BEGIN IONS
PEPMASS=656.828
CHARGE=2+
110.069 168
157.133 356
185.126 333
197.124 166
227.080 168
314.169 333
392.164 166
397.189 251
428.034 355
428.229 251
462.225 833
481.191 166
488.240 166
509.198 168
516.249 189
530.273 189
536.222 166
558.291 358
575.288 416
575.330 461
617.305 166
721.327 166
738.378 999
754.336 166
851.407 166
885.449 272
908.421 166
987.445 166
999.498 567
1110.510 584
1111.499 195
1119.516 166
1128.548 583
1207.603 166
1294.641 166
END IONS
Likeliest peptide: AIENFYISNNK (prob. 99%)
Mods: none | Chemical formula: C59H89N15O19 | Share of listed intensity explained: 58% | Bond coverage: 5 of 10 | Species: Escherichia coli | Neutral mass: 1311.641 Da | Stretches of unproven order: A1-I2, Y6-I7, S8-K11
Fragment matches:
m/z 157.133: a2
m/z 185.126: b2
m/z 314.169: b3
m/z 462.225: y4
m/z 558.291: y5-NH3
m/z 575.288: b5
m/z 721.327: b6-NH3
m/z 738.378: y6
m/z 885.449: y7
m/z 999.498: y8
m/z 1110.510: y9-H2O
m/z 1111.499: y9-NH3
m/z 1128.548: y9

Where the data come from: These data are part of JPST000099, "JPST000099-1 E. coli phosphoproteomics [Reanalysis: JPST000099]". Species: Escherichia coli. Recorded for this sample: extract: phosphopeptide enrichment. The enzyme used for digestion was trypsin. The experiment used TripleTOF 5600 as its mass spectrometer.